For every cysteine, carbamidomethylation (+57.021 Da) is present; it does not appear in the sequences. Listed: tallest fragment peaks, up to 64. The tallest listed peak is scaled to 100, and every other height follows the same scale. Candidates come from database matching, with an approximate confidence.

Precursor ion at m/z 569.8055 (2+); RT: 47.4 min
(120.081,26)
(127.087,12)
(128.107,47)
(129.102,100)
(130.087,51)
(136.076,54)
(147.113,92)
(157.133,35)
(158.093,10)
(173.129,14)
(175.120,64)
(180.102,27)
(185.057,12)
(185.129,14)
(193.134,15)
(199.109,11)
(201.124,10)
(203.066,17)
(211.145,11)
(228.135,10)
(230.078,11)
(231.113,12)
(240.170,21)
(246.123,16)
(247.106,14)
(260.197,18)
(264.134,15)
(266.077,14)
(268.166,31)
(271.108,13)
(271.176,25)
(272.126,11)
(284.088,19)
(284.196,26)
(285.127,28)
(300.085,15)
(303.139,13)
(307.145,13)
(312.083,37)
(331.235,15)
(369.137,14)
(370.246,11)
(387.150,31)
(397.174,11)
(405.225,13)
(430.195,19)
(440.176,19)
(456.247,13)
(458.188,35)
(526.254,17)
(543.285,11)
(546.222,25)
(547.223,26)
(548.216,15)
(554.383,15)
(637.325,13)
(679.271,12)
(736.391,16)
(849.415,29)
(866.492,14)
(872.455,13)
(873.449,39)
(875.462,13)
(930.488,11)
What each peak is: y1-H2O = 129.10 | y1-NH3 = 130.09 | y1 = 147.11 | a2 = 240.17 | b2 = 268.17 | y2 = 307.15 | b3 = 405.23
Sequence: [Delta:H(2)C(2)]-IQHVQVTCK
Est. probability: 85%
Modified residues: an acetaldehyde adduct on the N-terminus | Calculated mass: 1137.5965 Da | Intensity explained: 22% | Bonds covered: 4 of 8 | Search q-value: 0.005 | Neutral mass: 1137.596 Da | Order not shown by the fragments: I1-Q2, V4-T7

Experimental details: Material from Bombyx mori was analysed. The peptides come from proteins digested with trypsin. Note that the data were acquired on Orbitrap Exploris 480 with HCD fragmentation.